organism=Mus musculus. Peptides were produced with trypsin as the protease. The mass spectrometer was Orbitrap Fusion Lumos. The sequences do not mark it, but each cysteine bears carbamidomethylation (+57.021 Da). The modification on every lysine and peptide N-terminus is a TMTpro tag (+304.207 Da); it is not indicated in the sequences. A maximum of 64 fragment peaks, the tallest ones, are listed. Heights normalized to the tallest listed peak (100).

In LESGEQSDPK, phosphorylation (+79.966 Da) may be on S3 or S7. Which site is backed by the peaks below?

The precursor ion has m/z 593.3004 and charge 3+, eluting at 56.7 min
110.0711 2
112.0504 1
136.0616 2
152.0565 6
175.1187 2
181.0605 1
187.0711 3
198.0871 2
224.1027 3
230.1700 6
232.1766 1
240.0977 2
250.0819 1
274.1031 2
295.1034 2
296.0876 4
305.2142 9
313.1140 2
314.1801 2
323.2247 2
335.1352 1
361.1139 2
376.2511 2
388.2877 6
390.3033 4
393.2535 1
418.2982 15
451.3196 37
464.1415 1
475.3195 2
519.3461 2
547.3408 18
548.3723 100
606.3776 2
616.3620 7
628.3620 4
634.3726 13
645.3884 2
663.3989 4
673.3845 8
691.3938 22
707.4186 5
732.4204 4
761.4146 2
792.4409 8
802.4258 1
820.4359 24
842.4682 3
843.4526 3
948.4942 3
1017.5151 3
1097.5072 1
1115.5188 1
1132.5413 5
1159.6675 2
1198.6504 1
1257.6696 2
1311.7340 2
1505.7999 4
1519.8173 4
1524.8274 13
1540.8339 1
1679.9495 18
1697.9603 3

Placement on S7 fits b3 at 634.3726, b4 at 691.3938 and b5 at 820.4359; placement on S3 does not. The peptide is LESGEQS(ph)DPK; the site is S7.

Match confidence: confident
Fragment assignments:
187.0711,internal-GE
274.1031,internal-ESG
305.2142,cleaved tag
390.3033,a1
418.2982,b1
451.3196,y1
519.3461,a2
547.3408,b2
548.3723,y2
606.3776,a3
616.3620,b3-H2O
634.3726,b3
645.3884,y3-H2O
663.3989,y3
673.3845,b4-H2O
691.3938,b4
732.4204,y4-H3PO4
792.4409,a5
802.4258,b5-H2O
820.4359,b5
948.4942,b6
1017.5151,b7-H3PO4
1132.5413,b8-H3PO4